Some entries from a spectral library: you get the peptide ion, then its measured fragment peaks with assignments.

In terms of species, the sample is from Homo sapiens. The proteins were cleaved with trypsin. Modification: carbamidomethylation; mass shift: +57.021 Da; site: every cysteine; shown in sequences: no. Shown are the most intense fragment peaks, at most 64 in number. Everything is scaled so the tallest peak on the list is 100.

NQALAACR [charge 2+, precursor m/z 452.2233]
[183.393, 3] [209.052, 3] [226.079, 7][b2-NH3] [243.107, 3][b2] [252.093, 5] [255.107, 3] [268.607, 3] [276.061, 6]
[287.097, 3] [300.664, 9] [303.108, 4][internal AAC] [306.139, 3] [314.140, 9][b3] [314.656, 4] [315.137, 4] [318.118, 4][y2-NH3]
[323.166, 5] [325.518, 3] [335.147, 6][y2] [350.684, 3] [365.178, 3] [369.183, 4] [369.685, 9] [378.691, 7]
[386.188, 3] [386.199, 5] [387.184, 3] [389.156, 5][y3-NH3] [392.684, 4] [399.696, 3] [401.202, 6] [401.698, 5]
[406.185, 24][y3] [416.295, 14] [434.704, 5] [460.189, 5][y4-NH3] [476.247, 3] [477.220, 64][y4] [479.209, 3] [487.205, 3]
[500.223, 4] [502.292, 6] [517.281, 10] [527.262, 3] [531.318, 16] [557.281, 3] [570.338, 4] [590.278, 4]
[590.303, 74][y5] [600.327, 4] [619.317, 3] [630.388, 14] [635.268, 5] [635.288, 9] [657.341, 10] [661.340, 100][y6]
[662.370, 3] [719.329, 3] [745.421, 8] [748.365, 7] [772.368, 7][y7-NH3] [773.382, 4] [789.392, 4][y7] [799.381, 16]
Conf.: 99%